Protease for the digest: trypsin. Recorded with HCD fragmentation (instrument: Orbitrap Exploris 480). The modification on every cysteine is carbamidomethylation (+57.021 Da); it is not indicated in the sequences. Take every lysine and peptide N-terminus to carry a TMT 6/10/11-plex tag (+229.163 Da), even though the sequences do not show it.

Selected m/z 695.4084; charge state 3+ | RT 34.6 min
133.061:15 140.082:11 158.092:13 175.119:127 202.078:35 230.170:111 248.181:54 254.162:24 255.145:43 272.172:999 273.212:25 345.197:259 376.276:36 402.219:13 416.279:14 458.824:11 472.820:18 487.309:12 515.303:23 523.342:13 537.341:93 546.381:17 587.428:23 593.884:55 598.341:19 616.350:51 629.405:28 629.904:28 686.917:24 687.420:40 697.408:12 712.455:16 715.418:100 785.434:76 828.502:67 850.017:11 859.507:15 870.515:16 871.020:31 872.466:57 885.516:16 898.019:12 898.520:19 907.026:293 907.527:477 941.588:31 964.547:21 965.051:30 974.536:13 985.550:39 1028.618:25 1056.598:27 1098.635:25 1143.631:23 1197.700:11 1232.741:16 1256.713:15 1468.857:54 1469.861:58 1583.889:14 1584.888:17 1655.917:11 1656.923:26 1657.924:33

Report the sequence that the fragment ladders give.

The precursor has m/z 695.4084 and charge 3+, which gives a neutral mass of 2083.203 Da.

In the y series, reading runs from the C-terminus and begins at water plus a proton (19.018):
y1 175.119: +156.101 = R
y2 272.172: +97.053 = P
y? 1056.598: +784.426 = a gap of unknown composition
y? 1143.631: +87.033 = S
y? 1256.713: +113.082 = L/I
y? 1468.857: +212.144 = possibly L/I + V (order not shown)
What is left from the last y ion to MH+: 615.35 = a gap of unknown composition

The b series goes from the N-terminus, and its starting value is a proton (1.007):
b1 345.197: +344.190 = perhaps D, after taking off the terminal +229.16
b2 402.219: +57.022 = G
b3 515.303: +113.084 = L/I
b4 616.350: +101.047 = T
b5 715.418: +99.068 = V
b6 828.502: +113.084 = L/I
b7 941.588: +113.086 = L/I
b8 1028.618: +87.030 = S

Putting the steps together: <gap 344.190>GLTVLLS<gap 784.426>PR. This is not a full sequence. L is written for L/I.

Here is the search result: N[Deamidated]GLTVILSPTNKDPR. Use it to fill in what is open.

The gap of 344.190 is [TMT6plex]-N[Deamidated], calculated 344.190.
The gap of 784.426 is PTNK[TMT6plex]D, calculated 784.428.
The peptide's calculated mass is 2083.204 Da.

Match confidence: 0.99
Identified fragments:
* 175.12 = y1
* 272.17 = y2
* 1056.60 = y7
* 1143.63 = y8
* 1256.71 = y9
* 1468.86 = y11
* 870.52 = y14^2
* 345.20 = b1
* 402.22 = b2
* 515.30 = b3
* 616.35 = b4
* 715.42 = b5
* 828.50 = b6
* 941.59 = b7
* 1028.62 = b8
* 907.03 = b13^2
* 158.09 = y1-17
* 254.16 = y2-18
* 255.15 = y2-17
* 598.34 = b4-18
* 697.41 = b5-18
* 898.02 = b13-18^2
* 898.52 = b13-17^2
* 487.31 = a3
* 687.42 = a5
* 785.43 = PTNKD internal
* 230.17 = intact tag
* 871.02 = y14^2 M+1
* 907.53 = b13^2 M+1
* 1469.86 = y11 M+1